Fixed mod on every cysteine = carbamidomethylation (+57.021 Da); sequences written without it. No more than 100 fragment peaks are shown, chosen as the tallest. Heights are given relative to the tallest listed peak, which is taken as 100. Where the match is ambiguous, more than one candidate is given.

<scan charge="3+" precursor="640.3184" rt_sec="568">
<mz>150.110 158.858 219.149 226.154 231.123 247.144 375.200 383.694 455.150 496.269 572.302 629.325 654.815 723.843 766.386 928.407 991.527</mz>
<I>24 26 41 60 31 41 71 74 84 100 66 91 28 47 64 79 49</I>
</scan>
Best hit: VFQVHSDDPKHGPPGSSK (confidence 90%)
Monoisotopic mass: 1917.9333 Da
Precursor mass error: +0.0 ppm
Share of listed intensity explained: 87%
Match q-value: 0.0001
Precursor neutral mass: 1917.933 Da
Labelled peaks: 219.15 is a2 | 226.15 is internal-PK | 247.14 is b2 | 375.20 is b3 | 383.69 is y8(2+) | 455.15 is internal-HSDD | 496.27 is y10(2+) | 572.30 is y6 | 629.33 is y7 | 654.82 is y13(2+) | 766.39 is y8 | 928.41 is b8 | 991.53 is y10

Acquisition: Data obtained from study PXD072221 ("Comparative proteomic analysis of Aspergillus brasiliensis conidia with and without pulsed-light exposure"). Sample species: Aspergillus brasiliensis CBS 101740. Recorded for this sample: strain: CBS 101740; material: conidia; treatment: pulsed light; dose: 1.24 J/cm2. Cleaved with trypsin. The measurements were made on Q Exactive HF.